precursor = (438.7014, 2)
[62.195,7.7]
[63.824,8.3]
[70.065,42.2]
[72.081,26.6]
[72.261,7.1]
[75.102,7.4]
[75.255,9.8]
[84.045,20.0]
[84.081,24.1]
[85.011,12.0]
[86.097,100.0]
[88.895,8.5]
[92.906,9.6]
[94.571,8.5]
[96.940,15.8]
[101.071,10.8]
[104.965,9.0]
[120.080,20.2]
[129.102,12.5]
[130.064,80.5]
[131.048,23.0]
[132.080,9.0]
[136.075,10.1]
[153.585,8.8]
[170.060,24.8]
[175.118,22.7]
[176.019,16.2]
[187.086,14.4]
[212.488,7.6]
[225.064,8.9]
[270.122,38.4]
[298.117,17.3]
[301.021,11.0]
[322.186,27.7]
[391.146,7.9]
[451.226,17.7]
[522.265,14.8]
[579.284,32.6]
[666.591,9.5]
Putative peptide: [Gln->pyro-Glu]-QWGAEFR [very strong]
Chemical formula: C41H53N11O11; Theoretical neutral mass: 875.3926 Da; Precursor error: -5.0 ppm; Intensity explained: 29%; Bonds covered: 5 of 6; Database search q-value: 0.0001; Species: Nitrospira moscoviensis
Ion assignments:
[62.195,7.7] (n/a)
[63.824,8.3] (n/a)
[70.065,42.2] (n/a)
[72.081,26.6] (n/a)
[72.261,7.1] (n/a)
[75.102,7.4] (n/a)
[75.255,9.8] (n/a)
[84.045,20.0] (a(1))
[84.081,24.1] (n/a)
[85.011,12.0] (n/a)
[86.097,100.0] (n/a)
[88.895,8.5] (n/a)
[92.906,9.6] (n/a)
[94.571,8.5] (n/a)
[96.940,15.8] (n/a)
[101.071,10.8] (immonium Q)
[104.965,9.0] (n/a)
[120.080,20.2] (immonium F)
[129.102,12.5] (n/a)
[130.064,80.5] (n/a)
[131.048,23.0] (n/a)
[132.080,9.0] (n/a)
[136.075,10.1] (n/a)
[153.585,8.8] (n/a)
[170.060,24.8] (n/a)
[175.118,22.7] (y(1))
[176.019,16.2] (n/a)
[187.086,14.4] (n/a)
[212.488,7.6] (n/a)
[225.064,8.9] (n/a)
[270.122,38.4] (a(2))
[298.117,17.3] (b(2))
[301.021,11.0] (n/a)
[322.186,27.7] (y(2))
[391.146,7.9] (n/a)
[451.226,17.7] (y(3))
[522.265,14.8] (y(4))
[579.284,32.6] (y(5))
[666.591,9.5] (n/a)

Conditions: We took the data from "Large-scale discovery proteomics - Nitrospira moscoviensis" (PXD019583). Biological source: Nitrospira moscoviensis. Conditions of this sample: run type: fraction series; strain: M-1; genome: NZ_CP011801.1; material: cells; medium: NOB mineral salts medium with nitrite; setting: membrane bioreactor, steady state; extract: soluble protein fraction, high pH reversed-phase fractionated; fraction: high pH fraction 4. Proteolysis was carried out with trypsin. Data were collected on Q Exactive.